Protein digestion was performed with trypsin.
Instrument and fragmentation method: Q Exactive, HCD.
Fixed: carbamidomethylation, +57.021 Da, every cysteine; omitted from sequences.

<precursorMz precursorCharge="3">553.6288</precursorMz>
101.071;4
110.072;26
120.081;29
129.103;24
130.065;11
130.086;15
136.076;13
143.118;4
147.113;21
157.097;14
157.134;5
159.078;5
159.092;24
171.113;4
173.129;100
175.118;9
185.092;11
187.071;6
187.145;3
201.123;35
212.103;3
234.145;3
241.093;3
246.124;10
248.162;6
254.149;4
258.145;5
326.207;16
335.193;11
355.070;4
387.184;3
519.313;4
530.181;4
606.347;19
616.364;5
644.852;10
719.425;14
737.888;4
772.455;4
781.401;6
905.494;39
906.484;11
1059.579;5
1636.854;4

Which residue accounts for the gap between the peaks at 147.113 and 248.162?
A gap of 101.049 fits threonine (T), residue mass 101.048.

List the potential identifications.
- PSWTQTWRPGITTK, 99%

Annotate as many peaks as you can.
147.113: y1; 248.162: y2; 519.313: y5; 616.364: y6; 772.455: y7; 1059.579: y9; 644.852: y11^2; 737.888: y12^2; 781.401: y13^2; 185.092: b2; 129.103: y1-H2O; 130.086: y1-NH3; 157.097: a2; 101.071: imm(Q); 159.092: imm(W)

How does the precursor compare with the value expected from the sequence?
Computed m/z 553.6265, giving +4.2 ppm error.

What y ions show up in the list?
y1, y2, y5, y6, y7, y9, y11, y12 and y13.

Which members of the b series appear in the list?
b2.

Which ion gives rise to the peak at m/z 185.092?
The ion b2 gives the peak at m/z 185.092; it corresponds to the first 2 residues (PS), charge 1+.